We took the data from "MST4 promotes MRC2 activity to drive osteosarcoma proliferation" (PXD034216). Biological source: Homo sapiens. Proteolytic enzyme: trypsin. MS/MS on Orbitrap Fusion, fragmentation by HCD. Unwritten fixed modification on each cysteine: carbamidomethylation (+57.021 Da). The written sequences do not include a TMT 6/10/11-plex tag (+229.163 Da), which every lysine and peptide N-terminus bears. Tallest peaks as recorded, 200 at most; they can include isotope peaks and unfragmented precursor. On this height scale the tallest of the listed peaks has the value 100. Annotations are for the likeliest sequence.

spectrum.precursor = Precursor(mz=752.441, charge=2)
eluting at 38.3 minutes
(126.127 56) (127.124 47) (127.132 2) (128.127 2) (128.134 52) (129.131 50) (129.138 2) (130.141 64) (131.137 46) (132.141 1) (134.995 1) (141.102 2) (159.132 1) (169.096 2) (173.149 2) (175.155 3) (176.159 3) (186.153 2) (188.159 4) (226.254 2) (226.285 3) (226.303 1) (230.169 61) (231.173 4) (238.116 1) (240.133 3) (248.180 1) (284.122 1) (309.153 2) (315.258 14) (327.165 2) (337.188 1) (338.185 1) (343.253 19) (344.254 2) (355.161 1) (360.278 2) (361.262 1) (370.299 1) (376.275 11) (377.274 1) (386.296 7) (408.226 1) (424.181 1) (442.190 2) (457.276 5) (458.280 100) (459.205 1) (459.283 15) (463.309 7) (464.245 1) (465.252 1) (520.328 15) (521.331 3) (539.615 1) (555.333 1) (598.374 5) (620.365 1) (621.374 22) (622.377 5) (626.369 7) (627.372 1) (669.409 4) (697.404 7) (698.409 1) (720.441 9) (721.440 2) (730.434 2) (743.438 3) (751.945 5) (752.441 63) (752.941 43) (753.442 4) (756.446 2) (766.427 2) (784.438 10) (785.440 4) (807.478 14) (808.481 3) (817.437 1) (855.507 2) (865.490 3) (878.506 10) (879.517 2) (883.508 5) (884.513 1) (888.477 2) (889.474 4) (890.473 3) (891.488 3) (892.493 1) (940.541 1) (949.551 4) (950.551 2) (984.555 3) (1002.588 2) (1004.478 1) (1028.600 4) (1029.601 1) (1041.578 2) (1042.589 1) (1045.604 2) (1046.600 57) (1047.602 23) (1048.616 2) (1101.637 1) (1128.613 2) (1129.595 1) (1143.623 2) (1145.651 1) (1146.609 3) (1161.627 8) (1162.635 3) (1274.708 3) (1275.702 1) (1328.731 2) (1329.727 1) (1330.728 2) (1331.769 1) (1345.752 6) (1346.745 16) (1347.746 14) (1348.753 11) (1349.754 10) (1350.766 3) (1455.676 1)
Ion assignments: 376.275: y1 +K | 463.309: y2 +S | 520.328: y3 +G | 621.374: y4 +T | 720.441: y5 +V | 807.478: y6 +S | 878.506: y7 +A | 949.551: y8 +A | 1046.600: y9 +P | 1161.627: y10 +D | 343.253: b1 +L | 458.280: b2 +D | 555.333: b3 +P | 626.369: b4 +A | 697.404: b5 +A | 784.438: b6 +S | 883.508: b7 +V | 984.555: b8 +T | 1041.578: b9 +G | 1128.613: b10 +S | 1028.600: y9-H2O | 1143.623: y10-H2O | 766.427: b6-H2O | 865.490: b7-H2O | 315.258: a1 | 598.374: a4 | 669.409: a5 | 756.446: a6 | 855.507: a7 | 743.438: parent-H2O++ | 752.441: parent++ | 141.102: internal-PA-CO | 169.096: internal-PA | 240.133: internal-PAA | 284.122: internal-DPA | 327.165: internal-PAAS | 355.161: internal-DPAA | 230.169: cleaved tag | 126.127: reporter ion | 127.124: reporter ion | 127.132: reporter ion | 128.127: reporter ion | 128.134: reporter ion | 129.131: reporter ion | 129.138: reporter ion | 130.141: reporter ion | 131.137: reporter ion | 132.141: reporter ion isotope | 231.173: cleaved tag isotope | 344.254: b1 isotope | 459.283: b2 isotope | 521.331: y3 isotope | 622.377: y4 isotope | 627.372: b4 isotope | 698.409: b5 isotope | 721.440: y5 isotope | 752.941: parent++ isotope | 753.442: parent++ 2nd isotope | 785.440: b6 isotope | 808.481: y6 isotope | 879.517: y7 isotope | 884.513: b7 isotope | 950.551: y8 isotope | 1029.601: y9-H2O isotope | 1042.589: b9 isotope | 1047.602: y9 isotope | 1162.635: y10 isotope
Best candidate: LDPAASVTGSK - confident, 99%
Modified residues: only the fixed ones
Intensity explained: 85%
Source protein: Proliferation marker protein Ki-67 (MKI67, P46013)
Organism: Homo sapiens
Order not fixed by the main ion series: none